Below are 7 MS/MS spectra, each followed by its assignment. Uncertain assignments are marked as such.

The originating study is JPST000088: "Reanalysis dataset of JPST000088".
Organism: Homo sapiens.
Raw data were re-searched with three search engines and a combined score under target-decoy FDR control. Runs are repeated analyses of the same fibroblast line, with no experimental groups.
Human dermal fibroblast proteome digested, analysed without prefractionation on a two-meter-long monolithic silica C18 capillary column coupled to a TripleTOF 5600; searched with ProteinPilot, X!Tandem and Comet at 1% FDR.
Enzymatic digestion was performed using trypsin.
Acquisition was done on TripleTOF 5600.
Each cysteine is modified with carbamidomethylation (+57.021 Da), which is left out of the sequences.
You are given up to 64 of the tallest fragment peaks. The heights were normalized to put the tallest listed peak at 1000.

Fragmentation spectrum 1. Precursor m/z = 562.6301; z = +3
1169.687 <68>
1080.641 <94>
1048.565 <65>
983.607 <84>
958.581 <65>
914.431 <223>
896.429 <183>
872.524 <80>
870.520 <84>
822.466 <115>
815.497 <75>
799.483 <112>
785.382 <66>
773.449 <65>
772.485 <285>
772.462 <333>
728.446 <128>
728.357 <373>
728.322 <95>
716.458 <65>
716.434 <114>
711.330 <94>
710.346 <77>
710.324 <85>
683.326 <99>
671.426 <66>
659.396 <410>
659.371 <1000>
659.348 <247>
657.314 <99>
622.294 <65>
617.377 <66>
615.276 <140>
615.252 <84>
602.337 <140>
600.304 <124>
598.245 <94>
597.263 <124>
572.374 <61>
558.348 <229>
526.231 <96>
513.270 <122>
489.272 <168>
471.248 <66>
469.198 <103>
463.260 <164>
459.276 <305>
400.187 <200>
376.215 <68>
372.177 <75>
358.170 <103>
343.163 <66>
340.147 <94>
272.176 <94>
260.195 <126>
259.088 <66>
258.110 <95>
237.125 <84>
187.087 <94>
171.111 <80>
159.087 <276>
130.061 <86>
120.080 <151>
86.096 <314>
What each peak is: 260.195: y2 +LK, 489.272: y4 +ND, 659.371: y6 +GL, 772.462: y7 +I, 258.110: b2 +QE, 615.252: b5 +VEE, 728.357: b6 +L, 914.431: b7 +W, 471.248: y4-H2O, 340.147: b3-NH3, 469.198: b4-NH3, 597.263: b5-H2O, 598.245: b5-NH3, 710.346: b6-H2O, 711.330: b6-NH3, 896.429: b7-H2O, 343.163: int LND, 372.177: int EEL, 400.187: int GLND, 86.096: L/I immonium
Rank 1: QEVEELWIGLNDLK
Match confidence: near certain
Matched intensity: 42%
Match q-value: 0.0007
Source protein: C-type mannose receptor 2 (MRC2, Q9UBG0)
Measured neutral mass: 1684.868 Da
Stretches of unproven order: Q1-E2, V3-E5, G9-L10, N11-D12, L13-K14

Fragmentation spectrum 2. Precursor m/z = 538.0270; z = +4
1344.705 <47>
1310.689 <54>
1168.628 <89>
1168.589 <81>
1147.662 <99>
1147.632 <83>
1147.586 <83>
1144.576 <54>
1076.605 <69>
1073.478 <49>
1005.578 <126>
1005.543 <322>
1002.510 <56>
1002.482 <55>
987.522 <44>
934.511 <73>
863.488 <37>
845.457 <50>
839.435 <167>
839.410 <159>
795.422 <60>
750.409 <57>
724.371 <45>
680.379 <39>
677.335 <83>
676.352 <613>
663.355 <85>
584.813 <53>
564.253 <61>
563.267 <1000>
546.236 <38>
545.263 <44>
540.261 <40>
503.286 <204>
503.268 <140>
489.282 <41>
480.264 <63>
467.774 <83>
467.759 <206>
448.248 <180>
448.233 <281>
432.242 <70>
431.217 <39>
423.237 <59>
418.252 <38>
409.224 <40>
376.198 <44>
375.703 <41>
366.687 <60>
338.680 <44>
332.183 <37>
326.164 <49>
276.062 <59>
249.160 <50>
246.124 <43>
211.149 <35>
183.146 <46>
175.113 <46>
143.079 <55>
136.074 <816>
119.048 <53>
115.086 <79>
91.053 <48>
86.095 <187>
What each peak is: 448.233: y3 +CIR, 563.267: y4 +D, 676.352: y5 +I, 338.680: y5^2+, 839.410: y6 +Y, 1002.482: y7 +Y, 1144.576: y9 +AA, 143.079: b2 +AA, 1005.543: b10, 503.268: b10^2+, 1076.605: b11 +A, 1147.632: b12 +A, 1310.689: b13 +Y, 431.217: y3-NH3, 545.263: y4-H2O, 546.236: y4-NH3, 987.522: b10-H2O, 115.086: a2, 409.224: int HSLA, 663.355: int PLDSIH, 86.095: L/I immonium, 136.074: Y immonium
Rank 1: AAPLDSIHSLAAYYIDCIR
Match confidence: very likely
Matched intensity: 59%
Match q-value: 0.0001
Source protein: Fatty acid synthase (FASN, P49327)
Measured neutral mass: 2148.079 Da
Stretches of unproven order: P3-L10, C17-R19

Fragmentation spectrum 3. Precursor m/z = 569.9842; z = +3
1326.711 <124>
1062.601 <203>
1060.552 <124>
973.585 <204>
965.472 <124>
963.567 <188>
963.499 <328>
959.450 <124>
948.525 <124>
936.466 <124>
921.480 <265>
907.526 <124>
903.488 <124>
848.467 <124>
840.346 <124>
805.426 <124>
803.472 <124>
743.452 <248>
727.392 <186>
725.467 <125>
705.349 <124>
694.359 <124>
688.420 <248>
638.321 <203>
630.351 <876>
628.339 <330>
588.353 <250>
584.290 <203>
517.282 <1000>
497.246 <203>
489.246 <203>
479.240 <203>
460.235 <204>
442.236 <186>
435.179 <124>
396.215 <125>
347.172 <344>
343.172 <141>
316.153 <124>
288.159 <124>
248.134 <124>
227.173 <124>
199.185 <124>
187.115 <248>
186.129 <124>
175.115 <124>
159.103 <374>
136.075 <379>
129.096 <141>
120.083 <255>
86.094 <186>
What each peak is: 347.172: y3 +GDR, 517.282: y5 +GL, 743.452: y7 +IL, 1062.601: y10 +VGY, 588.353: y11^2+ +I, 628.339: b7-H2O, 288.159: int SSI, 136.075: Y immonium
Rank 1: SVATSSIVGYILGLGDR
Match confidence: very likely
Matched intensity: 27%
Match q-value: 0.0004
Source protein: Serine-protein kinase ATM (ATM, Q13315)
Measured neutral mass: 1706.931 Da
Stretches of unproven order: S1-S6, V8-Y10, G13-L14, G15-R17

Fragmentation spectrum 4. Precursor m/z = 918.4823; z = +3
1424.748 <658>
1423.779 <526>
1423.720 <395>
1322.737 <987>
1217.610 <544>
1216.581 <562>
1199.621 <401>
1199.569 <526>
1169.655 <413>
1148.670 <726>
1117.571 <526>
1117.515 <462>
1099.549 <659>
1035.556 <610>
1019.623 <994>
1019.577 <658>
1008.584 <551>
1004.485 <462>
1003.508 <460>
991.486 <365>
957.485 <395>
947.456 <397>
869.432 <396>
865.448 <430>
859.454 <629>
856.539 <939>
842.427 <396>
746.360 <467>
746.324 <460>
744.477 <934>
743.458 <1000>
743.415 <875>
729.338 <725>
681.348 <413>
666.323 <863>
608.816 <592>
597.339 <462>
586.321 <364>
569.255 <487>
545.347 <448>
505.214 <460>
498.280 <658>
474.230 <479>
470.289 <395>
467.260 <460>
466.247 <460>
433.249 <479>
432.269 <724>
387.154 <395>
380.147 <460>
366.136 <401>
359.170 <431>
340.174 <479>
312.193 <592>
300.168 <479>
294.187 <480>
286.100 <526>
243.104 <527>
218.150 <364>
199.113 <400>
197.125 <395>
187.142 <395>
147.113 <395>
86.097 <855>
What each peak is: 147.113: y1 +K, 432.269: y3 +WV, 545.347: y4 +L, 743.458: y6 +PT, 856.539: y7 +L, 1019.577: y8 +Y, 1423.720: y12, 746.360: b6, 1117.515: b10, 1216.581: b11 +V, 466.247: b4-H2O, 1199.569: b11-NH3, 312.193: int LPT, 380.147: int SEY, 597.339: int PTLWV, 86.097: L/I immonium
Rank 1: QINQFDLSGNVITSSEYLPTLWVK selected as M+1
Match confidence: likely
Measured neutral mass: 2752.425 Da (M+1 peak)

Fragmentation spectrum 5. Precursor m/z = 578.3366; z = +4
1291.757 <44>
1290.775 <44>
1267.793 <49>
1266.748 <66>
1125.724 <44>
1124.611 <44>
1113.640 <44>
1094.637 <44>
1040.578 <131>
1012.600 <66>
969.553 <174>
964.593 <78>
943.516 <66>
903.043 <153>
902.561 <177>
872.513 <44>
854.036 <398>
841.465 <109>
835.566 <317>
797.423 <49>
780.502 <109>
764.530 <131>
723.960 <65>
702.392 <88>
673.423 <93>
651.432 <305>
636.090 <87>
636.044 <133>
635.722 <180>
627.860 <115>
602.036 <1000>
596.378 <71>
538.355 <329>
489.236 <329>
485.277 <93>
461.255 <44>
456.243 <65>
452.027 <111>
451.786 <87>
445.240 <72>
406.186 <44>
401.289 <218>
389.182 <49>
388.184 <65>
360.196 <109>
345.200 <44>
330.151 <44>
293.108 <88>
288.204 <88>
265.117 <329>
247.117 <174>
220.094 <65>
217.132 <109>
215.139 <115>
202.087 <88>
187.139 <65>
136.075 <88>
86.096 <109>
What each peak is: 288.204: y2 +IR, 401.289: y3 +I, 538.355: y4 +H, 651.432: y5 +L, 835.566: y7 +AL, 1094.637: y9 +MQ, 1290.775: y11 +PV, 602.036: y15^3+, 635.722: y16^3+ +T, 293.108: b2 +EY, 388.184: b3-H2O, 489.236: b4-H2O, 265.117: a2, 215.139: int IT, 86.096: L/I immonium, 136.075: Y immonium
Rank 1: EYITPFIRPVMQALLHIIR
Match confidence: near certain
Matched intensity: 48%
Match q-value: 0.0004
Source protein: Importin-7 (IPO7, O95373)
Measured neutral mass: 2309.317 Da
Stretches of unproven order: E1-Y2, P5-R8, P9-V10, M11-Q12, A13-L14, I18-R19

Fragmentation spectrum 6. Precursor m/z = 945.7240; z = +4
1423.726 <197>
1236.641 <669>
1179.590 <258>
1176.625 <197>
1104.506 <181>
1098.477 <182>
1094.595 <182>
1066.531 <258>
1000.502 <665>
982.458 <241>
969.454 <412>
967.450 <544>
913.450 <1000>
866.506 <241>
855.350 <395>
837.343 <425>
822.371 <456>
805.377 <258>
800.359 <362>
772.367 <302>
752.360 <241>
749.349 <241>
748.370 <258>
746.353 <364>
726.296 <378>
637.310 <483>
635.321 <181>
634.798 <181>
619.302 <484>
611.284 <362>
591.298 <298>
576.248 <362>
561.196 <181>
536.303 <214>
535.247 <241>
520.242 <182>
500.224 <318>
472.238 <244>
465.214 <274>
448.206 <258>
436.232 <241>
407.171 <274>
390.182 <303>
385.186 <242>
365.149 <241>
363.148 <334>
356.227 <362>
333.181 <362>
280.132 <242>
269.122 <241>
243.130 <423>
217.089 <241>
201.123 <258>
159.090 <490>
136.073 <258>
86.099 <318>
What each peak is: 333.181: y3 +ADK, 448.206: y4 +D, 726.296: y6 +DY, 967.450: y8 +IQ, 1179.590: y10 +LV, 800.359: b7, 913.450: b8 +I, 634.798: b12^2+, 982.458: b9-H2O, 772.367: a7, 385.186: int NGVN, 520.242: int NEYL, 611.284: int PNGVNE, 86.099: L/I immonium, 136.073: Y immonium, 159.090: W immonium
Rank 1: SPDSLHYISPNGVNEYLTALWSVGLVIQDYDADK
Match confidence: toss-up
Measured neutral mass: 3778.867 Da

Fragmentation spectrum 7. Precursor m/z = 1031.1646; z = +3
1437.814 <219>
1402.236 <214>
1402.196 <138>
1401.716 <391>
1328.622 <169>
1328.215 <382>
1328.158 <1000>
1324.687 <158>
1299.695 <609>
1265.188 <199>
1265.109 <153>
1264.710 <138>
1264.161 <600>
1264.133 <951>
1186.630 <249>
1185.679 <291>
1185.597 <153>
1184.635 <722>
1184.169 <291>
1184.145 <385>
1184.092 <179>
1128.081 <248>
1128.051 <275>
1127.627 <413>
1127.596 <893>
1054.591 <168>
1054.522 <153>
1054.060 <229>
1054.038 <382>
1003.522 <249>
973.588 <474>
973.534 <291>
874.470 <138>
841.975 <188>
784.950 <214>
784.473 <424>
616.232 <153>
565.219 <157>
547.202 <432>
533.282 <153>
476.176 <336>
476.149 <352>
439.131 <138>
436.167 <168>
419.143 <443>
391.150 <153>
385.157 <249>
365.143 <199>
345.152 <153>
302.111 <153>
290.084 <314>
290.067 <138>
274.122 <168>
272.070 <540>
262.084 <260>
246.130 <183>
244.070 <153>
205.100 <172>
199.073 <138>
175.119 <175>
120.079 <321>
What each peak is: 175.119: y1 +R, 533.282: y4 +TAW, 874.470: y7 +VLE, 973.534: y8 +V, 841.975: y14^2+, 1003.522: y16^2+ +CY, 1054.038: y17^2+ +T, 1184.092: y19^2+ +LF, 1264.133: y20^2+ +C, 1328.158: y22^2+ +GA, 1401.716: y23^2+ +F, 290.084: b2 +EC, 565.219: b5 +FGA, 1324.687: y11-NH3, 272.070: b2-H2O, 419.143: b3-H2O, 547.202: b5-H2O, 262.084: a2, 436.167: int CFGA, 439.131: int CYD, 120.079: F immonium
Rank 1: ECFGACLFTCYDLLRPDVVLETAWR
Match confidence: very likely
Matched intensity: 39%
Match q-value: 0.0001
Source protein: Clathrin heavy chain 1 (CLTC, Q00610)
Measured neutral mass: 3090.472 Da
Stretches of unproven order: E1-C2, G4-A5, L7-F8, C10-Y11, D12-D17, V19-E21, T22-W24